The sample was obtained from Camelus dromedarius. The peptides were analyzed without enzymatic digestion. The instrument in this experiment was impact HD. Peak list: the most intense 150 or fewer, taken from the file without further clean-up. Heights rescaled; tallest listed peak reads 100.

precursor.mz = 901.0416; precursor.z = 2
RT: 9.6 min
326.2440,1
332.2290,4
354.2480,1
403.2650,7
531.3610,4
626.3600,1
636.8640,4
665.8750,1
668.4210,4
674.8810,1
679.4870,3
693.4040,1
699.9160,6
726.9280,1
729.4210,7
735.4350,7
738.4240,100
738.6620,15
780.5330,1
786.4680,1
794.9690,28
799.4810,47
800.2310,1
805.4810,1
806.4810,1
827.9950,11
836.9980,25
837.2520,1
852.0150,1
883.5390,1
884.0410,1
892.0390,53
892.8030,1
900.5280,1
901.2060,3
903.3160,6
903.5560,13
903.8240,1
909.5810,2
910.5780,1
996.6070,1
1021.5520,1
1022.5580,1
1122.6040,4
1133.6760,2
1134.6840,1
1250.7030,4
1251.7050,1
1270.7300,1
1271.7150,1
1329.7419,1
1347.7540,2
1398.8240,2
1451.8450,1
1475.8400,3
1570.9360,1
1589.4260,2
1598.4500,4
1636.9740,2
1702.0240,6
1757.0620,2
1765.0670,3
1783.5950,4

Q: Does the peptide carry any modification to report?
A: No, none.

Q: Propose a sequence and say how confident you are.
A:
1) VLLPKKTESHHKAKGK 0.95

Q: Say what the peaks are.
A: 332.2290 = y3+ +KGK, 403.2650 = y4+ +A, 531.3610 = y5+ +K, 668.4210 = y6+ +H, 805.4810 = y7+ +H, 1021.5520 = y9+ +ES, 1122.6040 = y10+ +T, 1250.7030 = y11+ +K, 1475.8400 = y13+ +PK, 738.4240 = y13++, 794.9690 = y14++ +L, 1702.0240 = y15+ +L, 326.2440 = b3+ +VLL, 679.4870 = b6+ +PKK, 780.5330 = b7+ +T, 909.5810 = b8+ +E, 996.6070 = b9+ +S, 1133.6760 = b10+ +H, 1270.7300 = b11+ +H, 1398.8240 = b12+ +K, 699.9160 = b12++, 735.4350 = b13++ +A, 799.4810 = b14++ +K, 827.9950 = b15++ +G, 729.4210 = y13-H2O++, 1570.9360 = y14-H2O+, 1451.8450 = b13-H2O+, 726.9280 = b13-NH3++, 1636.9740 = b15-H2O+, 892.0390 = prec-H2O++, 354.2480 = internal-PKK, 806.4810 = y7+ isotope, 910.5780 = b8+ isotope, 1022.5580 = y9+ isotope, 1134.6840 = b10+ isotope, 1251.7050 = y11+ isotope

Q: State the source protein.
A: Histone H4 (Cadr_000022263, A0A5N4CQI7), residues 115 to 130 (shared; other genes: 6).

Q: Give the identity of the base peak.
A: Identity of m/z 738.4240: y13++ - the last 13 residues (PKKTESHHKAKGK), charge 2+.